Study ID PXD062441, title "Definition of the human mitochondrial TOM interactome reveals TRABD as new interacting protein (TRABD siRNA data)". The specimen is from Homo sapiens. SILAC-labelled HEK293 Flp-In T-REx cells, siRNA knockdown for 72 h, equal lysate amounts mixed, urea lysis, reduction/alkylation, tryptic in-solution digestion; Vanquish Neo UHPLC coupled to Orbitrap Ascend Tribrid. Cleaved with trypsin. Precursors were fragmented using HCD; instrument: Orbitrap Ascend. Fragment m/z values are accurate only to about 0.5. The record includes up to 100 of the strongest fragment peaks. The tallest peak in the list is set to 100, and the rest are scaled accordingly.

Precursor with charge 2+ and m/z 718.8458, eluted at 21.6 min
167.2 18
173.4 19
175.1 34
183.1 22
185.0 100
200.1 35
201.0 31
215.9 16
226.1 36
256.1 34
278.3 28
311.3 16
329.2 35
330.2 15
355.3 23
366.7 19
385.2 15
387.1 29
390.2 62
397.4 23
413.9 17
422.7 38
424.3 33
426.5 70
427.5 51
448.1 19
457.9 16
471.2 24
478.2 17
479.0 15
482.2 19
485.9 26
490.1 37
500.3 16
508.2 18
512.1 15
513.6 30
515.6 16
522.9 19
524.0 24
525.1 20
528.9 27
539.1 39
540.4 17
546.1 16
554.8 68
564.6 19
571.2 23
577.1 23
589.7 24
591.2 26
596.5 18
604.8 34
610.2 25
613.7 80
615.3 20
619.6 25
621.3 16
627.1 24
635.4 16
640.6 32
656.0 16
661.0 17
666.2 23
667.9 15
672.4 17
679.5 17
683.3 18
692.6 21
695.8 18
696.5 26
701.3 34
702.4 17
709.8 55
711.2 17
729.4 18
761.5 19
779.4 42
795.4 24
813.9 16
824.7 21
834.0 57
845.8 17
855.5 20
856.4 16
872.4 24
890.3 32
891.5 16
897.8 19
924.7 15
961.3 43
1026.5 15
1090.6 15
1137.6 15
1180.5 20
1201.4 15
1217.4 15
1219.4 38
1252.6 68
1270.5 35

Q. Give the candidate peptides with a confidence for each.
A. AQEEAER[Label:13C(6)15N(4)]LEADR[Label:13C(6)15N(4)]
Conf.: near certain

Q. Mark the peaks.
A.
  167.2 y(1)-H2O
  183.1 b(2)-NH3
  185.0 y(1)
  200.1 b(2)
  329.2 b(3)
  390.2 y(6)^2
  500.3 y(4)
  554.8 y(9)^2
  709.8 prec-H2O^2
  761.5 y(6)-H2O
  779.4 y(6)
  1090.6 y(9)-H2O
  1137.6 b(10)
  1252.6 b(11)